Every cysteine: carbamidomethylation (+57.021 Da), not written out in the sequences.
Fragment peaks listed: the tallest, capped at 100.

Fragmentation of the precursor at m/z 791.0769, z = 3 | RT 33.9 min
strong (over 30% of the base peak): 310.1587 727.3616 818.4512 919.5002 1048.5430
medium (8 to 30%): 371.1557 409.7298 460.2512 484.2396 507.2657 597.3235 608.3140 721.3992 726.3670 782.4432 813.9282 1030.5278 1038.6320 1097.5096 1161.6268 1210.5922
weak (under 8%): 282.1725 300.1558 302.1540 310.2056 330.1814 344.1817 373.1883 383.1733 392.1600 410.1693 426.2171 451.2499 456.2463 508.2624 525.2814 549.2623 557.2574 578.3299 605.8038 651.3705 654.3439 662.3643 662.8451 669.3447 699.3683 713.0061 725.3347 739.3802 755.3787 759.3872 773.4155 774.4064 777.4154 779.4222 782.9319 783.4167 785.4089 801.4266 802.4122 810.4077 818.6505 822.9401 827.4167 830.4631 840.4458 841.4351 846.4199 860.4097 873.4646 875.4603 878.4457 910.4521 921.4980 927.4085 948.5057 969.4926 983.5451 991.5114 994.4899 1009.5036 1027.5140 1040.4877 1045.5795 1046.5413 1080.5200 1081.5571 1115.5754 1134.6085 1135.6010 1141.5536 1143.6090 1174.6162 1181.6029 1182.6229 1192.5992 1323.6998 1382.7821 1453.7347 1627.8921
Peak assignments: {"507.2657": "y4", "608.3140": "y5 +T", "721.3992": "y6 +I", "818.4512": "y7 +P", "409.7298": "y7^2", "919.5002": "y8 +T", "460.2512": "y8^2", "1048.5430": "y9 +E", "1161.6268": "y10 +I", "774.4064": "y14^2", "822.9401": "y15^2 +P", "302.1540": "b3 +GLM", "373.1883": "b4 +A", "727.3616": "b5 +K[Biotin]", "1097.5096": "b9", "549.2623": "b9^2", "1210.5922": "b10 +I", "605.8038": "b10^2", "801.4266": "y7-NH3", "451.2499": "y8-H2O^2", "1030.5278": "y9-H2O", "1143.6090": "y10-H2O", "813.9282": "y15-H2O^2", "991.5114": "y16-NH3^2", "1192.5992": "b10-H2O", "699.3683": "a5", "785.4089": "precursor-NH3^3", "300.1558": "int(GEI)", "344.1817": "int(IET)", "371.1557": "int(PSGE)", "426.2171": "int(AK[Biotin])", "484.2396": "int(PSGEI)", "557.2574": "int(MAK[Biotin])", "597.3235": "int(PSGEII)"}
Candidate sequences:
  GLMAK[Biotin]PSGEIIETPITANFR | 90%
Mods: biotinylation on K5; Error: +0.5 ppm; Explained intensity: 63%; Bond coverage: 12 of 19; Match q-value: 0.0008; Taxon: Myxococcus xanthus; Observed mass: 2370.209 Da; Order not shown by the fragments: G1-M3, S7-E9, A17-R20

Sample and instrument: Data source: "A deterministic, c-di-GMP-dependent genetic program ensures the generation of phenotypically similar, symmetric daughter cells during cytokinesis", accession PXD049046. The sample comes from Myxococcus xanthus. Recorded for this sample: material: cells; treatment: biotin 100 µM and cephalexin 35 µg/ml; time: 4 h; medium: 1% CTT liquid medium; extract: streptavidin enrichment of biotinylated proteins, on-bead tryptic digest. Protease: trypsin. Fragmentation: HCD; instrument: Orbitrap Exploris 480.